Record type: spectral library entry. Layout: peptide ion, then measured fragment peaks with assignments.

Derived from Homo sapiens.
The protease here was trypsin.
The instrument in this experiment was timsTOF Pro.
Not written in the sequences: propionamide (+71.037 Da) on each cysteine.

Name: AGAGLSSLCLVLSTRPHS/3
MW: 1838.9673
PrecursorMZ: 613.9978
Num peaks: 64
271.177 130
339.168 132
340.163 148 y3
342.211 131
458.270 147 LSTR internal
464.228 116
529.264 104
544.273 105 b7
551.258 173
559.357 95
562.321 168
574.282 194
575.323 93
582.338 114
587.323 96
594.366 223
597.308 219 y5
598.370 333
636.358 127
639.351 171 b8-H2O
643.348 128
661.331 546
662.367 147
674.359 182
682.335 181
684.344 907 y6
690.383 156
713.396 141
726.381 400
741.443 95
746.415 124
765.393 147
772.380 260
774.412 264
776.368 102
777.395 242
787.418 98
792.420 143 y14++
792.447 94
793.380 223
794.386 281
797.427 999 y7
800.430 290
803.460 283
809.381 184
820.949 94 y15++
822.425 103
843.456 153
864.422 224
867.391 174
878.481 93 y8-H2O
896.488 799 y8
904.451 221
906.472 183
912.416 162
1009.579 455 y9
1029.476 143
1116.507 143
1184.625 402
1383.757 213 y12
1454.753 93
1470.771 443 y13
1584.835 129
1632.776 145
Assignment confidence: high, 99%

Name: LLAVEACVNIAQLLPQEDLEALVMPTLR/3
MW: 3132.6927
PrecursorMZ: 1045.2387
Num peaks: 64
355.161 100 PQE internal
397.282 68 b4
470.192 73
486.307 620 y4
549.309 126
549.324 75
578.319 57
583.278 227
584.826 191
586.330 85
593.328 68
617.342 746 y5
617.369 57
646.407 53
653.391 73
666.312 60
684.318 56
696.394 55
704.390 54
712.314 104 PQEDLE internal
713.314 116
716.414 241 y6
718.412 116
731.377 61
744.418 91
758.348 63
771.406 103 b7
772.366 60
783.347 163
785.361 131
789.401 58
808.976 62
825.397 74
829.491 262 y7
854.400 65
870.467 95 b8
900.530 69 y8
901.534 122
920.015 69
926.513 72
995.505 62
996.527 55
997.535 63
1008.122 72
1019.551 94
1030.589 122
1034.459 70
1137.116 85
1142.656 131 y10
1153.611 84
1168.634 159 b11
1187.190 59
1209.632 56
1296.707 441 b12
1297.694 58
1386.719 106 y12
1409.783 645 b13
1522.866 215 b14
1611.831 87
1611.843 999 y14
1614.864 97
1724.941 198 y15
1966.043 132 y17
2517.387 116 b23
Assignment confidence: high, 99%

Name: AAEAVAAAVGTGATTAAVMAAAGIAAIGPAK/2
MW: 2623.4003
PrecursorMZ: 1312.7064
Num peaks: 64
313.187 64 AVAA internal
357.216 80
372.226 222 y4
373.224 95
414.240 83
442.233 318 b5
483.295 52
485.230 215
485.249 101
485.305 89 y5
486.317 45
487.326 51
496.264 48
513.266 173 b6
526.301 70
539.287 79
541.300 45
556.279 136
556.306 92 a7
556.345 47 y6
584.307 444 b7
627.340 71
627.388 84 y7
655.342 999 b8
655.360 151
683.372 92 y16-NH3++
709.393 128
724.367 87
726.418 78 a9
754.412 893 b9
781.410 55
797.493 207 y9
811.432 234 b10
813.438 167
868.522 195 y10
869.864 68
870.531 47
888.428 50
912.476 314 b11
940.567 186
947.480 46
969.487 106 b12
970.431 50
988.514 52
1010.602 330 y12
1031.514 45
1040.534 356 b13
1045.536 61
1048.053 56 y25-NH3++
1141.590 47 b14
1141.629 205 y13
1142.583 56
1206.619 82
1225.623 61
1240.690 89 y14
1242.619 80 b15
1243.182 58
1281.684 53
1294.699 52 y15-NH3
1295.656 103 b16-H2O
1314.656 57
1386.729 53
2606.385 540
2624.392 773
Assignment confidence: high, 99%